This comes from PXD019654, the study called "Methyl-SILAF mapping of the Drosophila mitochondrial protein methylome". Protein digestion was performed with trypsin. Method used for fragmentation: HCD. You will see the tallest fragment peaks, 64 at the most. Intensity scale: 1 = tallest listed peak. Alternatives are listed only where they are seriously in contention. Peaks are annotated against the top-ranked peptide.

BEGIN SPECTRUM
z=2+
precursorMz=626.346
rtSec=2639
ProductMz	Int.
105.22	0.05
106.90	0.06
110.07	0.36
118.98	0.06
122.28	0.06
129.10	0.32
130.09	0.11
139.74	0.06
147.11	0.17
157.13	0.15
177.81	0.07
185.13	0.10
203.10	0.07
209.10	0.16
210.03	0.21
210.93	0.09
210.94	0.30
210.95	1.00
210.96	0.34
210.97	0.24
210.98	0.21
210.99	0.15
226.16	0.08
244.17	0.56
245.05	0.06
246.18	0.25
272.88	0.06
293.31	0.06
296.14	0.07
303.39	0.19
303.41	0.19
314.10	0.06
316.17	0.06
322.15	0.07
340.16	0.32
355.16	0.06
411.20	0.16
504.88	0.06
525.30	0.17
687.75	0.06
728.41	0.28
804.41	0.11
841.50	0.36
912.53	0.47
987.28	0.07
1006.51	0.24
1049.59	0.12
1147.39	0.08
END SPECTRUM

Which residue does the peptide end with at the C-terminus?
K, that is, lysine.

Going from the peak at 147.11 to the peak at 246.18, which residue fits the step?
The difference is 99.07, which corresponds to valine (V), residue mass 99.07.

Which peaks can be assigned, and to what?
[(147.11, "y1 +K"), (246.18, "y2 +V"), (728.41, "y7"), (841.50, "y8 +L"), (912.53, "y9 +A"), (1049.59, "y10 +H"), (525.30, "y10²⁺"), (203.10, "b2 +TT"), (340.16, "b3 +H"), (411.20, "b4 +A"), (1006.51, "b10"), (129.10, "y1-H2O"), (130.09, "y1-NH3"), (322.15, "b3-H2O"), (110.07, "imm H")]

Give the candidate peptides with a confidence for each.
TTHALGRPGDVK (prob. 0.99)